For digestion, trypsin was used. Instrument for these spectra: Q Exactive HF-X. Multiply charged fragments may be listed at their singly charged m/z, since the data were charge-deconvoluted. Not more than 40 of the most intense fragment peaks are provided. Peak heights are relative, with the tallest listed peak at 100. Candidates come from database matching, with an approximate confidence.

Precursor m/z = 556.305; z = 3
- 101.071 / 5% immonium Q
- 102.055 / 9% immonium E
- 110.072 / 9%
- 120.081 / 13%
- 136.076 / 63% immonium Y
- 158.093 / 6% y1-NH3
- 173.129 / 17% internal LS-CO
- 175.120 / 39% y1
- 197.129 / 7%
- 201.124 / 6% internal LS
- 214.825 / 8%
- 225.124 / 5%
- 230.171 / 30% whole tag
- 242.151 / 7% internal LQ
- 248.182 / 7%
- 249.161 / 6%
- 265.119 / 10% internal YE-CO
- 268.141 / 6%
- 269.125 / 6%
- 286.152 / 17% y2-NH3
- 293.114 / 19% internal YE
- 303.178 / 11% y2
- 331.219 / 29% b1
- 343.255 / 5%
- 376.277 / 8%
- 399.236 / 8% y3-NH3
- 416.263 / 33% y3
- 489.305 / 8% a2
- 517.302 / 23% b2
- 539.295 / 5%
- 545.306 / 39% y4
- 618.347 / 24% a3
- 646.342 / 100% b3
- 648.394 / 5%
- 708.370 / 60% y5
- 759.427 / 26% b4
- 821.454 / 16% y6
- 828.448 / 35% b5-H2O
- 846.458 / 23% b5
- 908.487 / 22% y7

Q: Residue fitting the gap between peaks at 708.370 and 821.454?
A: Between the peaks lies a gap of 113.084, matching leucine or isoleucine (L/I), for which the residue mass is 113.084.

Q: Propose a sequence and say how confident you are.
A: [TMT6plex]-TWELSLYELQR [99%]

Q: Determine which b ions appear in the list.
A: b1, b2, b3, b4 and b5.